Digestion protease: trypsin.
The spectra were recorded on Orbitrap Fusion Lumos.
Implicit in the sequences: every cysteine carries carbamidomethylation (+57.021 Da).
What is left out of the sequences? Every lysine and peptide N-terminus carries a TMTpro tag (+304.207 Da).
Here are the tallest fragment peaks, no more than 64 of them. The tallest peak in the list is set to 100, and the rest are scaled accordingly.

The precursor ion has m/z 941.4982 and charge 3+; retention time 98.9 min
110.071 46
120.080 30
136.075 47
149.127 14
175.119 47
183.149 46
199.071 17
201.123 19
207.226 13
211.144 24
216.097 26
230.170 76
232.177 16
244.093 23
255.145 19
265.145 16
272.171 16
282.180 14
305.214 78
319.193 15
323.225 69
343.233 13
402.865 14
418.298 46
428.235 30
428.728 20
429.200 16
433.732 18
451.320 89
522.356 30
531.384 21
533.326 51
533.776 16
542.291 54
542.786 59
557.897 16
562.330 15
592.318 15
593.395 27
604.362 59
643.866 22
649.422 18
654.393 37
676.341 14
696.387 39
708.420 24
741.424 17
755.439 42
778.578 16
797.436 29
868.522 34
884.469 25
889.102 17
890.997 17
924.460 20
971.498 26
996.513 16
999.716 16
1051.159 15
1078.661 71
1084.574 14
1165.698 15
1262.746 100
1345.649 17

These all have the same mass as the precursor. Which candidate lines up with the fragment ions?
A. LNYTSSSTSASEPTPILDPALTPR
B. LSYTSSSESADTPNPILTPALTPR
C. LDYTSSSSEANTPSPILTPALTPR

The answer is LDYTSSSSEANTPSPILTPALTPR, option C. Matched b and y ions by option: 4 for A, 7 for B and 15 for C.

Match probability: 0.99
Peak labels: 175.119 (y1), 272.171 (y2), 654.393 (y6), 755.439 (y7), 868.522 (y8), 1078.661 (y10), 1165.698 (y11), 1262.746 (y12), 418.298 (b1), 533.326 (b2), 696.387 (b3), 797.436 (b4), 884.469 (b5), 971.498 (b6), 1345.649 (b10), 255.145 (y2-17), 282.180 (internal-PAL), 136.075 (imm. Y), 305.214 (tag ion)